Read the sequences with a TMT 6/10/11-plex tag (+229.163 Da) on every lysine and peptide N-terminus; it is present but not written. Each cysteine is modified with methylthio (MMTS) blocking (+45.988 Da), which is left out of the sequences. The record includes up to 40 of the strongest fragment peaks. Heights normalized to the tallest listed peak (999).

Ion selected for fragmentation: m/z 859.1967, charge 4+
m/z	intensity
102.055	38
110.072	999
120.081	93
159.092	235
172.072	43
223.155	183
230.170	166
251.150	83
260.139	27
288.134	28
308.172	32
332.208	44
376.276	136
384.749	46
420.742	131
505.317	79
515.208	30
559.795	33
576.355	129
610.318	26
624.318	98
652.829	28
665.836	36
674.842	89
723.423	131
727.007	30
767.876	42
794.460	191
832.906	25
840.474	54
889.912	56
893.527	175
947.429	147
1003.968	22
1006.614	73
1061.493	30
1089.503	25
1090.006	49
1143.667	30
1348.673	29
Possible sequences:
- LRPEDMFETWEDDLNGIHIVAFAEK, 99%
Formula: C150[13C]8H239N35[15N]2O46S
Calculated mass: 3432.7430 Da
Bond coverage: 17 of 24
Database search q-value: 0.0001
From protein: Calsequestrin (CASQ2, G1SZM4)
Location: 315-339
Organism: Oryctolagus cuniculus
Measured neutral mass: 3432.758 Da
Assigned peaks:
102.055 immonium E
110.072 immonium H
120.081 immonium F
159.092 immonium W
172.072 int(NG)
223.155 int(IH-CO)
230.170 tag ion
251.150 int(IH)
260.139 int(TW-CO)
288.134 int(TW)
308.172 int(GIH)
376.276 y1
420.742 b5²⁺
505.317 y2
559.795 b7²⁺
576.355 y3
624.318 b8²⁺
665.836 b9-H2O²⁺
674.842 b9²⁺
723.423 y4
767.876 b10²⁺
794.460 y5
840.474 b5
889.912 b12²⁺
893.527 y6
947.429 b13²⁺
1003.968 b14²⁺
1006.614 y7
1089.503 b16²⁺
1090.006 b16²⁺ iso1
1143.667 y8
1348.673 b9

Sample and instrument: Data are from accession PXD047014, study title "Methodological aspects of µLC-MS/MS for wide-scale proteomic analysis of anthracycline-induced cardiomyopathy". The analysed material came from Oryctolagus cuniculus. Sample conditions: strain: New Zealand White; material: left ventricular myocardium; tmt channels: daunorubicin-treated and saline control, 3 animals each. Digest: trypsin. Peptides were fragmented with HCD and the spectra were recorded on Q Exactive.